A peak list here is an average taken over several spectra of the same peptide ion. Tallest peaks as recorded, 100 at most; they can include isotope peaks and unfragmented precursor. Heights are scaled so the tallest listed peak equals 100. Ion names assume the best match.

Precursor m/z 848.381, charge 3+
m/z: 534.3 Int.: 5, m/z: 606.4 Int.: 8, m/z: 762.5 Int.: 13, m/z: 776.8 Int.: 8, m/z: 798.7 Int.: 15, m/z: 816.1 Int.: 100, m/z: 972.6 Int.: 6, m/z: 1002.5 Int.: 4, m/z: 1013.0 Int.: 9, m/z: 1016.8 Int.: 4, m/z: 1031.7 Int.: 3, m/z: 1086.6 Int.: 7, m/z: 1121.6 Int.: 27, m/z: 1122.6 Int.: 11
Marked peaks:
- p-H3PO4 3+, 816.1
- y9, 1121.6
- y6, 762.5
- y9 isotope, 1122.6
- b12-H3PO4 2+, 606.4
- y18 2+, 1086.6
- b9, 972.6
- y4, 534.3
- y8-H2O, 1002.5
Possible identities:
1. ASVNDEKVEVAS[Phospho]ITEEVEEEEK, tentative
2. AS[Phospho]VNDEKVEVASITEEVEEEEK, tentative
3. ASVNDEKVEVASIT[Phospho]EEVEEEEK, doubtful
The site of the modification is ambiguous.

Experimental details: Organism(s): Plasmodium falciparum. MS2 fragmentation method: CID. Fragment m/z values are accurate only to about 0.5.